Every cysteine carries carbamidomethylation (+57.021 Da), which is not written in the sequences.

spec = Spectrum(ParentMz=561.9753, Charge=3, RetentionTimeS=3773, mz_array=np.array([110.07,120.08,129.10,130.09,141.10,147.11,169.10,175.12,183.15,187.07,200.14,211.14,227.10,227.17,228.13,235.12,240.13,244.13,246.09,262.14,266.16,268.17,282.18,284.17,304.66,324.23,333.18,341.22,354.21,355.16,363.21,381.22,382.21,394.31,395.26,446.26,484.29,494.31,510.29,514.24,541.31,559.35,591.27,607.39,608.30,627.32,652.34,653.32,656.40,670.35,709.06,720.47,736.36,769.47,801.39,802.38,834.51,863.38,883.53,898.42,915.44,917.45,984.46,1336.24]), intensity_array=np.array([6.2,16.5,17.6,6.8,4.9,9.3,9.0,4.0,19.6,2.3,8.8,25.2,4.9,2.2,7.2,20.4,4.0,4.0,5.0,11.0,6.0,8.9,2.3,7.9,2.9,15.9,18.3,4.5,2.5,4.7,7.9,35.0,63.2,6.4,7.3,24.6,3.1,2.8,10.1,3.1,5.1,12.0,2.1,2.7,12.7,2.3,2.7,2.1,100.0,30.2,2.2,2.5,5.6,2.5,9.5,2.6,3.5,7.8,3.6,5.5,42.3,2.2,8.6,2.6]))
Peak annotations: 120.08 b2-H2O++ | 129.10 y1-H2O | 130.09 y1-NH3 | 147.11 y1 | 183.15 int IP-CO | 187.07 int GE | 200.14 int NI-CO | 211.14 int IP | 227.17 int LL | 228.13 int NI | 240.13 b2-NH3 | 244.13 y2-H2O | 246.09 int MN | 262.14 y2 | 324.23 int IPL | 333.18 y3 | 395.26 int PLLA | 446.26 y4 | 484.29 b5 | 510.29 int PLLAD | 541.31 b6 | 559.35 y5 | 652.34 b7-H2O | 653.32 b7-NH3 | 656.40 y6 | 670.35 b7 | 801.39 b8 | 883.53 y8 | 898.42 b9-NH3 | 915.44 b9
Match: KQGGLGEMNIPLLADK
Certainty: 99%
Elemental formula: C73H126N20O23S
Precursor error: +0.9 ppm
Backbone bonds with an ion: 11 of 15
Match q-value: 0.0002
Protein match: thioredoxin-dependent peroxiredoxin (LOC409954, A0A7M7G8Z8)
Position in protein: 89-104
Species: Apis mellifera
Order taken from the database: K1-L5

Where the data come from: The sample is from Apis mellifera. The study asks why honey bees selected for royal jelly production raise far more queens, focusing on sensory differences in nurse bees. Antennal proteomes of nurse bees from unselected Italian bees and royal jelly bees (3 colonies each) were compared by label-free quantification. Protease: trypsin. The spectra were recorded on Q Exactive.